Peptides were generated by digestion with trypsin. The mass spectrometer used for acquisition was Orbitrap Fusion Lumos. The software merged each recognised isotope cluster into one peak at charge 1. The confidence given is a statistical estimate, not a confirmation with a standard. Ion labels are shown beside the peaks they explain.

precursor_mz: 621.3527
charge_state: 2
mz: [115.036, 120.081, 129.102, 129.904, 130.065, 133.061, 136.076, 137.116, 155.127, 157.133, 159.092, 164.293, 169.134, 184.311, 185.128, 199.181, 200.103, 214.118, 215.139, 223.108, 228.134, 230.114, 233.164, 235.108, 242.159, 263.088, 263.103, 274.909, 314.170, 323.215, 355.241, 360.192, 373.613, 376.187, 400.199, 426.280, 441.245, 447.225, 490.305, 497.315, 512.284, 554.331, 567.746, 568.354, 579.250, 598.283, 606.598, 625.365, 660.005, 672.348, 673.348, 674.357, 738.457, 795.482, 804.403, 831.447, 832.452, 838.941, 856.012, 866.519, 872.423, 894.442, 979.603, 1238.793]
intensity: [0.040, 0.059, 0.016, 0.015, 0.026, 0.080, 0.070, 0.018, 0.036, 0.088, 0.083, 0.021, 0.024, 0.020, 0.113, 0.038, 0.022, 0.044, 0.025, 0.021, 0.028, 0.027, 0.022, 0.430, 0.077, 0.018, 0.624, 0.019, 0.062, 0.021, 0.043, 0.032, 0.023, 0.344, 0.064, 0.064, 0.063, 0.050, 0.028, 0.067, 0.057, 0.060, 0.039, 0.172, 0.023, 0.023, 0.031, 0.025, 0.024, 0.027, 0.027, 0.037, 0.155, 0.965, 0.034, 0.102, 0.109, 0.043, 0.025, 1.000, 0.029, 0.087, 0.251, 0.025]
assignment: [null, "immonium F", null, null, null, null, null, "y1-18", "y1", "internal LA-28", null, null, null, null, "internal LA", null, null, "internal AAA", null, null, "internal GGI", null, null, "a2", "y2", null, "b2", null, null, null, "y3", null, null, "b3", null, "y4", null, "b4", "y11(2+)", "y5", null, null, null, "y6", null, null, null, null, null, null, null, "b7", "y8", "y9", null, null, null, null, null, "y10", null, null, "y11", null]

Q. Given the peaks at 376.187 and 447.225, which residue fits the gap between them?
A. The residue matching the gap of 71.038 is alanine (A), residue mass 71.037.

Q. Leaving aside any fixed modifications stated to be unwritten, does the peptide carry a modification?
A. Yes, it is modified: a heavy SILAC label on K13.

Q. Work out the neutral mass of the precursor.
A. Taking the proton mass 1.00728 off the m/z and then multiplying by 2 gives 1240.691 Da.

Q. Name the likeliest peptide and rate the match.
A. DFLAGGIAAAISK[Label:13C(6)15N(2)]
Probability: 99%

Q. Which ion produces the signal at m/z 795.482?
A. m/z: 795.482 | Ion: y9 | Description: the last 9 residues (GGIAAAISK), charge 1+

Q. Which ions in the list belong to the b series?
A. b2, b3, b4 and b7.